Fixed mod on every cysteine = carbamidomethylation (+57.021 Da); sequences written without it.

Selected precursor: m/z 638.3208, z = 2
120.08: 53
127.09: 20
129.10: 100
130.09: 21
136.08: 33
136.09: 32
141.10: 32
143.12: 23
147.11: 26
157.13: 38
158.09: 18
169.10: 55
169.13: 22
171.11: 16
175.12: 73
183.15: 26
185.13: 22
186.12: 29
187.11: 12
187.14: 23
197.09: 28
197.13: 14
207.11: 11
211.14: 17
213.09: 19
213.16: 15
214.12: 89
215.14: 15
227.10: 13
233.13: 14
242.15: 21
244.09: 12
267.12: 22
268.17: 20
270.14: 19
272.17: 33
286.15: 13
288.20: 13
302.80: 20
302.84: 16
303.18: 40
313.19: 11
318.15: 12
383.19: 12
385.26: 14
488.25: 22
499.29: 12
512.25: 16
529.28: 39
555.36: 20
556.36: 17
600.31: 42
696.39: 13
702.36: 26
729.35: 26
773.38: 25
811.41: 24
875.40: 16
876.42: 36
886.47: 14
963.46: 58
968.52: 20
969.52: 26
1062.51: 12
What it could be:
* VNVSFEAPEQR, 99%
Mods: none
Calculated mass: 1274.6255 Da
Precursor error: +1.2 ppm
Explained intensity: 36%
Neutral mass: 1274.627 Da
Order taken from the database: V1-N2, P8-E9
Explained peaks: Imm-F 120.08, y1-NH3 158.09, y1 175.12, a2 186.12, b2-NH3 197.09, b2 214.12, y2-NH3 286.15, y2 303.18, b3 313.19, b4-NH3 383.19, y4-NH3 512.25, y4 529.28, y5 600.31, y6 729.35, y7 876.42, y8 963.46, y9 1062.51

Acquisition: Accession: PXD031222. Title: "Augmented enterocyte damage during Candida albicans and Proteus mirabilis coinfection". The study covers Candida albicans and Proteus mirabilis HI4320. Sample details: strain: HI4320; medium: KBM cell culture medium; treatment: none (unconditioned medium); time: 5 h. Enzyme used for proteolysis: trypsin. The mass spectrometer was Q Exactive HF.